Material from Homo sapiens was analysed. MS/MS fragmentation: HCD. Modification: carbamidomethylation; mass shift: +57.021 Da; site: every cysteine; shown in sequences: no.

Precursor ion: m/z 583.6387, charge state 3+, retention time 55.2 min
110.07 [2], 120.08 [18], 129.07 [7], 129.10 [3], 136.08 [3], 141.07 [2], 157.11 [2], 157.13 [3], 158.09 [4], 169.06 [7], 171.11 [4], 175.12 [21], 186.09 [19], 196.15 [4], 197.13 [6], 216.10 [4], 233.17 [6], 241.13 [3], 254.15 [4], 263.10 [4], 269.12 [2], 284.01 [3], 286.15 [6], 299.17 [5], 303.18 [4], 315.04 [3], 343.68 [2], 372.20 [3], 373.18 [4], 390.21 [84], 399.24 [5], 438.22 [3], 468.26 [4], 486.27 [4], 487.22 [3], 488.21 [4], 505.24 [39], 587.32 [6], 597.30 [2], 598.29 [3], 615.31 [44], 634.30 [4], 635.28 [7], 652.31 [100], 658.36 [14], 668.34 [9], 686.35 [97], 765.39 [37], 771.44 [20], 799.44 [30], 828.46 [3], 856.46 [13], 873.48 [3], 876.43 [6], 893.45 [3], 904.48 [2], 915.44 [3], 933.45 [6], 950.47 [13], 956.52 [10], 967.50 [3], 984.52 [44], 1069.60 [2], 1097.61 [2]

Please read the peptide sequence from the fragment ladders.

From precursor m/z 583.6387 and charge 3+, the neutral mass comes to 1747.894 Da.

y series, reading in from the C-terminus, initial value water plus a proton (19.018):
y1 175.12: +156.10 = R
y2 303.18: +128.06 = Q
y3 390.21: +87.03 = S
y4 505.24: +115.03 = D
y5 652.31: +147.07 = F
y6 765.39: +113.08 = L/I
y7 893.45: +128.06 = Q
y8 950.47: +57.02 = G
Step from the last y ion to MH+: 798.43 = a gap that this step does not resolve

b ladder from the N-terminus, baseline proton = 1.007:
b2 286.15: +285.14 = a gap that may be E + R, or V + W (this step gives no order)
b3 399.24: +113.09 = L/I
b4 486.27: +87.03 = S
b5 615.31: +129.04 = E
b6 686.35: +71.04 = A
b7 799.44: +113.09 = L/I
b8 856.46: +57.02 = G
b9 984.52: +128.06 = Q
b10 1097.61: +113.09 = L/I

These steps get as far as <gap 285.14>LSEALGQLFDSQR, leaving the gaps open. Leu and Ile weigh the same, so both are written L.

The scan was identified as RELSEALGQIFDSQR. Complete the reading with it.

- RE: calculated 285.144, observed 285.14
The peptide's calculated mass is 1747.885 Da.

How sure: 99%
Peak assignments: y1 +R (175.12) | y2 +Q (303.18) | y3 +S (390.21) | y4 +D (505.24) | y5 +F (652.31) | y6 +I (765.39) | y7 +Q (893.45) | y8 +G (950.47) | b2 +RE (286.15) | b3 +L (399.24) | b4 +S (486.27) | b5 +E (615.31) | b6 +A (686.35) | b6(2+) (343.68) | b7 +L (799.44) | b8 +G (856.46) | b9 +Q (984.52) | b10 +I (1097.61) | y1-18 (157.11) | y1-17 (158.09) | y3-18 (372.20) | y3-17 (373.18) | y4-17 (488.21) | y5-18 (634.30) | y5-17 (635.28) | y7-17 (876.43) | y7-18(2+) (438.22) | y8-17 (933.45) | b2-17 (269.12) | b4-18 (468.26) | b5-18 (597.30) | b5-17 (598.29) | b6-18 (668.34) | b9-17 (967.50) | a5 (587.32) | a6 (658.36) | a7 (771.44) | a8 (828.46) | a9 (956.52) | internal LG (171.11) | internal GQ (186.09) | internal SQ (216.10) | internal FD (263.10) | internal LGQ (299.17) | F immonium (120.08)